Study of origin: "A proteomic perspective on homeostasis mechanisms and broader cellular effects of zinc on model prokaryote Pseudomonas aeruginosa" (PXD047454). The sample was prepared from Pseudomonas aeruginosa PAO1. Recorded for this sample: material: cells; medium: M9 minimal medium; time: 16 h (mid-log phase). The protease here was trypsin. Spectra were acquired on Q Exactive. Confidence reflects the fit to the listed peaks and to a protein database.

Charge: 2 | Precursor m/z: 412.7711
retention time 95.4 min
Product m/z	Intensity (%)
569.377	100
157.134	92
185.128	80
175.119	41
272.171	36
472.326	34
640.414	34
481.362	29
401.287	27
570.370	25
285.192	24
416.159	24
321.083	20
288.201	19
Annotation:
175.12	y1 +R
288.20	y2 +L
401.29	y3 +L
472.33	y4 +A
569.38	y5 +P
285.19	y5++
640.41	y6 +A
185.13	b2 +AL
157.13	a2
Best hit: ALAPALLR - 0.99
PTMs: none
Calculated monoisotopic mass: 823.5280 Da
Precursor error: -0.4 ppm
Cleavages seen: 6 of 7
Observed mass: 823.528 Da